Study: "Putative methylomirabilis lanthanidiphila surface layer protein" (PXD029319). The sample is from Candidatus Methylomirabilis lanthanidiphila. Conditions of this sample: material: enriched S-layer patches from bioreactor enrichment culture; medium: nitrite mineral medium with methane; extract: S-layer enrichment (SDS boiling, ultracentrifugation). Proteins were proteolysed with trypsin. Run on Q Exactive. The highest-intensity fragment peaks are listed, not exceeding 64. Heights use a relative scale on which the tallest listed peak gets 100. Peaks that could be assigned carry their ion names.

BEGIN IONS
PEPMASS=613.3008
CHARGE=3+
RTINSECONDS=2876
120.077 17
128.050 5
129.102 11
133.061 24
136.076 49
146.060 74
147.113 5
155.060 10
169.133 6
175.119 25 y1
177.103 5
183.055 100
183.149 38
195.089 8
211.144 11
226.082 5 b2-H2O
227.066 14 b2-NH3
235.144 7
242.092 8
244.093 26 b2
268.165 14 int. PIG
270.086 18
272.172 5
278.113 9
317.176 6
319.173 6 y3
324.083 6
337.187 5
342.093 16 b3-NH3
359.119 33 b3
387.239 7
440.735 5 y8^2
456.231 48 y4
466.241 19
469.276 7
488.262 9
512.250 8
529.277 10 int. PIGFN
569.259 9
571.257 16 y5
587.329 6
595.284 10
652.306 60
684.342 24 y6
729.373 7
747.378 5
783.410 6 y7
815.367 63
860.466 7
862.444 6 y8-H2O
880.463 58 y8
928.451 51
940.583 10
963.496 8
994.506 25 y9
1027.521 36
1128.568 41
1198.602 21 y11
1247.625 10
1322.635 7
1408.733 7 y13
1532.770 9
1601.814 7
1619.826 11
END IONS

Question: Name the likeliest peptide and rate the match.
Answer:
- DQDAPIGFNPVLDHSGR	99%

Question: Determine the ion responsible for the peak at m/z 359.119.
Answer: For m/z 359.119, the assignment is b3: the first 3 residues (DQD), charge 1+.

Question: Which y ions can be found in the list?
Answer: y1, y3, y4, y5, y6, y7, y8, y9, y11 and y13.

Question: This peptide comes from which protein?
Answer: Uncharacterized protein (MELA_02082, A0A564ZLG0), residues 428 to 444.

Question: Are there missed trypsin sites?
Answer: No missed cleavages.